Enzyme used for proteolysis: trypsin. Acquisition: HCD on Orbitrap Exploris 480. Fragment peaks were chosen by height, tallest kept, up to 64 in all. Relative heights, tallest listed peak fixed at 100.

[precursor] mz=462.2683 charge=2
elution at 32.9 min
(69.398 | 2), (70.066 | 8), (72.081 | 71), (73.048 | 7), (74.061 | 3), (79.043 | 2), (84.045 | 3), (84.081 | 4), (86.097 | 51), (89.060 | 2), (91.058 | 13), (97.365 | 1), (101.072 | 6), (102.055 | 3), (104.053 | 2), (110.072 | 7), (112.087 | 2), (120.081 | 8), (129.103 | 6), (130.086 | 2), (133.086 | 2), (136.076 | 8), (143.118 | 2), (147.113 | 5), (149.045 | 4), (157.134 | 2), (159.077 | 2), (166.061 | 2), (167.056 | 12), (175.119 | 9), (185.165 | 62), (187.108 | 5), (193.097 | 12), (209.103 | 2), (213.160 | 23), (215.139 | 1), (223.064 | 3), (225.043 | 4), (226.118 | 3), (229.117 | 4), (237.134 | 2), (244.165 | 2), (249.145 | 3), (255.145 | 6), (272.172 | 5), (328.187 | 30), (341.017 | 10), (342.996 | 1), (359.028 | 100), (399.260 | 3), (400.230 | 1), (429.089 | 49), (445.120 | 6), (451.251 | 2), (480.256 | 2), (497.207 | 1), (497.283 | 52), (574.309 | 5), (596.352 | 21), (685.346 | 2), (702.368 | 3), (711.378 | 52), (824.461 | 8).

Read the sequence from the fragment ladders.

The neutral mass calculated from the precursor m/z 462.2683 and charge 2+ is 922.522 Da.

y series, read from the C-terminus, starting from water plus a proton (19.018):
y1 175.119: +156.101 = R
y2 272.172: +97.053 = P
y3 400.230: +128.058 = Q
y4 497.283: +97.053 = P
y5 596.352: +99.069 = V
y6 711.378: +115.026 = D
y7 824.461: +113.083 = L/I
What is left from the last y ion to MH+: 99.07 = V

The b series is read from the N-terminus and starts from a proton (1.007):
b2 213.160: +212.153 = perhaps L/I + V (order unknown)
b3 328.187: +115.027 = D

VLDVPQPR, calculated mass 922.524 Da, is the peptide that was matched. Caveat: nothing in these steps tells L from I.

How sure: 99%
What each peak is: 70.066 -> imm(P) | 72.081 -> imm(V) | 84.045 -> imm(Q-NH3) | 86.097 -> imm(L/I) | 101.072 -> imm(Q) | 112.087 -> imm(R-NH3) | 175.119 -> y1 | 185.165 -> a2 | 213.160 -> b2 | 226.118 -> internal-PQ | 229.117 -> internal-LD | 249.145 -> y4²⁺ | 255.145 -> y2-NH3 | 272.172 -> y2 | 328.187 -> b3 | 400.230 -> y3 | 480.256 -> y4-NH3 | 497.283 -> y4 | 596.352 -> y5 | 711.378 -> y6 | 824.461 -> y7